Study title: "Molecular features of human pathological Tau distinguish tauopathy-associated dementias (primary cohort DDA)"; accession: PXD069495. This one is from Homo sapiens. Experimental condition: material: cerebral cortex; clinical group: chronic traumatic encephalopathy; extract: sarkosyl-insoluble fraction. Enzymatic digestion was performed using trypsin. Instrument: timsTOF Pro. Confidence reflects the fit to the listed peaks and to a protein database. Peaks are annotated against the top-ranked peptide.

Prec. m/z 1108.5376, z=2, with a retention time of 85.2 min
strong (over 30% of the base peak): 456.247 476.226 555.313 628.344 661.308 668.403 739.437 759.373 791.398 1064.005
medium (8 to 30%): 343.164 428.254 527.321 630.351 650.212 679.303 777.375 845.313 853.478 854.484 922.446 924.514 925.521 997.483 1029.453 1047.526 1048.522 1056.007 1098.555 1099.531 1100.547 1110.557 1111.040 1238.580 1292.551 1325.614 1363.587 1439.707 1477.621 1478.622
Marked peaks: {"476.23": "y3 +WDR", "661.31": "y5 +GQ", "1292.55": "y10", "1363.59": "y11 +A", "1477.62": "y12 +N", "343.16": "b4", "456.25": "b5 +I", "555.31": "b6 +V", "668.40": "b7 +L", "739.44": "b8 +A", "853.48": "b9 +N", "924.51": "b10 +A", "1098.56": "b11 +C[Propionamide]", "527.32": "a6", "1099.53": "prec-H2O^2", "925.52": "b10 M+1", "1478.62": "y12 M+1"}
Top hit: DLGGIVLANAC[Propionamide]GP[Oxidation]C[Propionamide]IGQWDR (0.70)
Neutral mass: 2215.061 Da